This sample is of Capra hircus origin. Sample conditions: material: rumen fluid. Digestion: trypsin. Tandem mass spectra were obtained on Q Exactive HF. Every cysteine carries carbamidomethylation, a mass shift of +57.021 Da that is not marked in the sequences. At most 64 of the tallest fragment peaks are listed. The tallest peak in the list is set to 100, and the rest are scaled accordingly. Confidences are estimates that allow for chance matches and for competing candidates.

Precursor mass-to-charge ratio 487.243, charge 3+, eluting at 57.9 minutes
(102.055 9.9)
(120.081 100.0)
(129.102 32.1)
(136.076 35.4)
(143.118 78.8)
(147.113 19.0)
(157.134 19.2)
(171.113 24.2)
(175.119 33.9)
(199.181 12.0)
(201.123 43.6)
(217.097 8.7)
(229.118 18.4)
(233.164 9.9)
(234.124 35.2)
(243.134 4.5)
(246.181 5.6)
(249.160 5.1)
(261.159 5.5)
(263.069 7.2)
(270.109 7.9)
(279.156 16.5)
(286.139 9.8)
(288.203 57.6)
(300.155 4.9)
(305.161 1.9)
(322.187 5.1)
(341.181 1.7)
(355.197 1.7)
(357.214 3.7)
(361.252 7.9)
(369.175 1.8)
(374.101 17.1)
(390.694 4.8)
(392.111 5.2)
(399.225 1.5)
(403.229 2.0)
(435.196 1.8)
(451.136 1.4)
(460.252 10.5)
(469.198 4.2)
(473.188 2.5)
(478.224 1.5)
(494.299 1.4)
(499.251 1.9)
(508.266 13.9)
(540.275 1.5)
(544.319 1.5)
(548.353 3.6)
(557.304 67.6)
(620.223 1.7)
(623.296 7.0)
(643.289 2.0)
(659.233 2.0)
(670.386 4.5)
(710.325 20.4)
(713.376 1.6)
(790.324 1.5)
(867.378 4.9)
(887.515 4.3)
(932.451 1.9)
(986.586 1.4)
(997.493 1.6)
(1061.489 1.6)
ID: GLDIEDM[Oxidation]LPGDLR (confident)
Modifications: oxidation on M7 | Calculated monoisotopic mass: 1458.7024 Da | Matched intensity: 43% | Bonds covered: 11 of 12 | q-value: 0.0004 | Source protein: Carbonic anhydrase (CA6, A0A452DMT4) | Location: 198-210 | Residues whose order the peaks leave open: G1-L2
Assignments: 143.118 a2+, 557.304 y5+, 288.203 y2+, 175.119 y1+, 171.113 b2+, 374.101 int(EDM[Oxidation]-H2O), 279.156 y5++, 460.252 y4+, 102.055 imm. E, 286.139 b3+, 270.109 int(PGD), 392.111 int(EDM[Oxidation]), 670.386 y6+, 473.188 int(DIED), 643.289 b6+, 403.229 y3+, 932.451 y8+, 997.493 y9-CH4SO+, 1061.489 y9+, 790.324 b7+, 540.275 y5-NH3+, 399.225 b4+